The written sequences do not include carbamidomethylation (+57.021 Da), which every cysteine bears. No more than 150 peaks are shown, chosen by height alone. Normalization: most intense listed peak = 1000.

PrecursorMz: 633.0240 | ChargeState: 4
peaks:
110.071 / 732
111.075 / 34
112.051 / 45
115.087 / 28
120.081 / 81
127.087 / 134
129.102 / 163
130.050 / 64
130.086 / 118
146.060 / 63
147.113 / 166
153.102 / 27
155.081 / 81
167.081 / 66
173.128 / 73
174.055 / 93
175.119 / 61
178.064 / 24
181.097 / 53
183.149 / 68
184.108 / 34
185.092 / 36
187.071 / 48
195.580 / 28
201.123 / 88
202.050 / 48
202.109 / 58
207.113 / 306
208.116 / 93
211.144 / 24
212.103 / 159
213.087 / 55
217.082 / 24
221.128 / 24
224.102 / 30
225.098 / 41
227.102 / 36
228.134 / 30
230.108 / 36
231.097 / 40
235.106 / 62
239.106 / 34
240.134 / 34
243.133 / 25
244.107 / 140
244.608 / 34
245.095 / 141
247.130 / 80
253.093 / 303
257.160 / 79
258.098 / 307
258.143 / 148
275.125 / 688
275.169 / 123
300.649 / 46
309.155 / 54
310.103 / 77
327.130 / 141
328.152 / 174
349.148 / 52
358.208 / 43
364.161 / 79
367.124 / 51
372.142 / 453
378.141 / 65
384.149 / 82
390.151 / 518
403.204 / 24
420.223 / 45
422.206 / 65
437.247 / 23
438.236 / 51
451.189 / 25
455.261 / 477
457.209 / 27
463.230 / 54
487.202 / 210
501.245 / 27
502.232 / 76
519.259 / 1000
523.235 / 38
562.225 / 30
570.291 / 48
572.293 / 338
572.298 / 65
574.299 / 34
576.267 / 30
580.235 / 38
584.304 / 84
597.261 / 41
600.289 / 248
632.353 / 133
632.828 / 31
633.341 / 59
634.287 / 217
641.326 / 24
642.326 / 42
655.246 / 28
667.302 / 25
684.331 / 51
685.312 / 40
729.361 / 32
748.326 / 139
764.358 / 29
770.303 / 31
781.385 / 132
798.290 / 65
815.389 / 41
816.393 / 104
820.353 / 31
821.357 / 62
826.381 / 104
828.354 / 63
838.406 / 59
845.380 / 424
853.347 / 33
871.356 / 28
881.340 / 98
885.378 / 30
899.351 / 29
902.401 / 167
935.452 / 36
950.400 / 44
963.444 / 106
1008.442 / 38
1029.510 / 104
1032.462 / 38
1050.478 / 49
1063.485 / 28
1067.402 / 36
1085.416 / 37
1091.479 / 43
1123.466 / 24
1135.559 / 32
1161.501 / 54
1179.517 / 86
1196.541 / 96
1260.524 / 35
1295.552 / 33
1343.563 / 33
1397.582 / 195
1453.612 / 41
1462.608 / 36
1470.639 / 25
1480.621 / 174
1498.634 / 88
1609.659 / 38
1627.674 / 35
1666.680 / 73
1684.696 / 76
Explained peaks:
ion	m/z
y1	147.113
y2	275.169
y3	422.206
y4	519.259
y6	748.326
y7	845.380
y8	902.401
b2	275.125
b3	390.151
b3 2+	195.580
b4	487.202
b4 2+	244.107
b5	600.289
b5 2+	300.649
b7	826.381
b8	963.444
b9	1050.478
b10	1179.517
b11	1397.582
b12	1498.634
b13	1627.674
b14	1684.696
y1-H2O	129.102
y1-NH3	130.086
y2-H2O	257.160
y2-NH3	258.143
y3-CH4SO	358.208
y4-CH4SO	455.261
y4-H2O	501.245
y4-NH3	502.232
y5-CH4SO	570.291
y6-CH4SO	684.331
y7-CH4SO	781.385
y7-NH3	828.354
y8-CH4SO	838.406
y8-NH3	885.378
b3-H2O	372.142
b9-H2O	1032.462
b10-H2O	1161.501
b12-H2O	1480.621
b13-H2O	1609.659
b14-H2O	1666.680
a2	247.130
a5	572.293
a8	935.452
a12	1470.639
int. GP-CO	127.087
int. GP	155.081
int. PL-CO	183.149
int. PN-CO	184.108
int. DP-CO	185.092
int. EG	187.071
int. PL	211.144
int. PN	212.103
int. DP	213.087
int. SE	217.082
int. HS	225.098
int. PE	227.102
int. TE	231.097
int. PM(ox)	245.095
int. HD	253.093
int. PND	327.130
int. PEH	364.161
int. GPND	384.149
int. HDPL	463.230
int. PLPEH	574.299
int. PEHSE	580.235
imm(H)	110.071
imm(H) iso1	111.075
b4 2+ iso1	244.608
Candidate peptides:
  HHDPLPEHSEW(diox)TEGPNDPM(ox)QK: probable
Chemical formula: C107H153N31O39S; Monoisotopic mass: 2528.0663 Da; Mass error: +0.2 ppm; Explained intensity: 68%; Bond coverage: 17 of 20; From protein: Ribosome-binding protein 1 isoform X1 (LOC118275350, A0A9R0DQW3); Position in protein: 353-373; Protein's organism: Spodoptera frugiperda; Observed mass: 2528.067 Da

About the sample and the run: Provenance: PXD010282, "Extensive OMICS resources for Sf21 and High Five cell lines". The study's record names Spodoptera frugiperda and Trichoplusia ni. The sample: strain: Sf21; material: cells; extract: tryptic peptides, high pH reversed-phase prefractionated; method: MaxQuant Andromeda peak list, HCD FTMS. The proteins underwent trypsin digestion. The peak lists were processed by MaxQuant, which moves fragments of known charge to their 1+ m/z.